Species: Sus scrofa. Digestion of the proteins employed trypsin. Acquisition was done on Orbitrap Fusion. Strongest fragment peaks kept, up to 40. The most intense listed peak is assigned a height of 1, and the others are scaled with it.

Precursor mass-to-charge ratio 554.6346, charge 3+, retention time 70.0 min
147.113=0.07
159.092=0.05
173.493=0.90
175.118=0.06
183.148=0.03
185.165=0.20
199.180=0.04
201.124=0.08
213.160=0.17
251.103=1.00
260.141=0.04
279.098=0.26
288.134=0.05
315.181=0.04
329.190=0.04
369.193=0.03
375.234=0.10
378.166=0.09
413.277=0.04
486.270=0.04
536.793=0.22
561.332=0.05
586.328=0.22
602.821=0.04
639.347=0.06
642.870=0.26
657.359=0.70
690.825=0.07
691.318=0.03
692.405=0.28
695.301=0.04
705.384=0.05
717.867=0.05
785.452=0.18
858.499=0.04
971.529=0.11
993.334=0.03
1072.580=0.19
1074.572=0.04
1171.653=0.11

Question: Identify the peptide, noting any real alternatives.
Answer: DYVIVTWKPPNTTK, 99%

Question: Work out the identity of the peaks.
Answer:
- 147.113: y1
- 159.092: immonium W
- 185.165: internal VI-CO
- 201.124: internal VT
- 213.160: internal VI
- 251.103: a2
- 260.141: internal TW-CO
- 279.098: b2
- 288.134: internal TW
- 315.181: internal WK
- 378.166: b3
- 413.277: internal VIVT
- 486.270: y8 2+
- 536.793: y9 2+
- 586.328: y10 2+
- 639.347: y6-H2O
- 642.870: y11 2+
- 657.359: y6
- 692.405: y12 2+
- 785.452: y7
- 971.529: y8
- 1072.580: y9
- 1171.653: y10

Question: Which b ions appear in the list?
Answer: b2 and b3.

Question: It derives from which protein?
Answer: Myomesin 2 (MYOM2, A0A8D1E6J6), residues 419 to 432; it is shared, with other genes numbering 1.

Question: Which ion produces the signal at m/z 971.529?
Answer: The peak at m/z 971.529 comes from y8, that is, the last 8 residues (WKPPNTTK), charge 1+.